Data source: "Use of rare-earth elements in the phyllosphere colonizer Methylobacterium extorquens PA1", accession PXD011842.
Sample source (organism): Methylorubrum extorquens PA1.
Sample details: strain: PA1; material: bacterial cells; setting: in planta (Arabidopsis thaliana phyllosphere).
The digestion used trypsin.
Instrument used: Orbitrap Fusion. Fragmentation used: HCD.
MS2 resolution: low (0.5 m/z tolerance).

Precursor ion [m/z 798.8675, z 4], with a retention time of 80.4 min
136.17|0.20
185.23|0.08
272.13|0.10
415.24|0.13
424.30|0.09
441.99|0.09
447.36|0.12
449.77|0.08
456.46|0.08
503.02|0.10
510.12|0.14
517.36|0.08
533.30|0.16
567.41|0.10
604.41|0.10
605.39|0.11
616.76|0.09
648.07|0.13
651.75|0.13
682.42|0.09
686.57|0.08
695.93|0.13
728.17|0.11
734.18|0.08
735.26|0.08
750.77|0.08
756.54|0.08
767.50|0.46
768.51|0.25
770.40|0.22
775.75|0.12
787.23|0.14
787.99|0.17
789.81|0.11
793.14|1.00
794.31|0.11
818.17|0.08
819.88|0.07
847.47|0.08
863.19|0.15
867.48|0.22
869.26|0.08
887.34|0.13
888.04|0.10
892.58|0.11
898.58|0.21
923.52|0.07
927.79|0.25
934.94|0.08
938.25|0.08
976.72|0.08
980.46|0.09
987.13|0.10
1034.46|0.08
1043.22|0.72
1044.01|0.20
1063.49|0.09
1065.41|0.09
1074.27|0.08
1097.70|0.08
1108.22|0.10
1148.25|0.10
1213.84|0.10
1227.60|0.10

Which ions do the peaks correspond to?
136.17 immonium Y; 272.13 b2; 424.30 b7++; 449.77 y8++; 533.30 y5; 604.41 y6; 695.93 b17+++; 734.18 b6; 735.26 b12++; 767.50 y7; 768.51 y7 M+1; 770.40 b13++; 847.47 b7; 863.19 y15++; 898.58 y8; 927.79 y16++; 1043.22 b17++; 1063.49 b9; 1148.25 b19++; 1213.84 b20++

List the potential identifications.
RDTEMTLSEYLEAC(+57.02)RDNPLMYASAAER (high)

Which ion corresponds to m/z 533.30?
That peak, m/z 533.30, is y5: the last 5 residues (SAAER), charge 1+.

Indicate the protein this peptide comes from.
PrkA family serine protein kinase (BK022_07615, A0A1S1P685), residues 21 to 47.

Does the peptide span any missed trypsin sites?
The peptide has 2, after R1 and R15.